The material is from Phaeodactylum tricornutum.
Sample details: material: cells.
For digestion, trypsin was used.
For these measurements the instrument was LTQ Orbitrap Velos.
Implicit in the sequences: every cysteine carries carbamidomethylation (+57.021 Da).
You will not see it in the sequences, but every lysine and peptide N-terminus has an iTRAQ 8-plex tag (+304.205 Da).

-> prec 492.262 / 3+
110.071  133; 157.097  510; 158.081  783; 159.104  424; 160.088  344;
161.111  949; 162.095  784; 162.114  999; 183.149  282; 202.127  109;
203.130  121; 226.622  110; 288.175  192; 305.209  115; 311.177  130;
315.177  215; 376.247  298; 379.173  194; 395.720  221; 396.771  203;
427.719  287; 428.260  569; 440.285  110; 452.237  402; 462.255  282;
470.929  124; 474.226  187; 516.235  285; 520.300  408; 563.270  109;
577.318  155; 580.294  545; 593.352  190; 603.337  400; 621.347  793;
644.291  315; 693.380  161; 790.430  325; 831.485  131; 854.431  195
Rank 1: ASGTPIQHGM[+15.9949]R (99%)
PTMs: oxidation on M10
Elemental formula: C54[13C]7H103N20[15N]O19S
Matched intensity: 45%
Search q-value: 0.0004
Observed mass: 1473.764 Da
Stretches of unproven order: S2-G3, P5-I6, M10-R11
Marked peaks: {"110.071": "imm(H)", "305.209": "cleaved tag", "315.177": "y3-CH4SO", "376.247": "b1", "379.173": "y3", "395.720": "y7-CH4SO++", "427.719": "y7++", "452.237": "y4-CH4SO", "470.929": "precursor-CH4SO+++", "516.235": "y4", "520.300": "b3", "577.318": "b9++", "580.294": "y5-CH4SO", "593.352": "a4", "603.337": "b4-H2O", "621.347": "b4", "644.291": "y5", "693.380": "y6-CH4SO", "790.430": "y7-CH4SO", "831.485": "b6", "854.431": "y7"}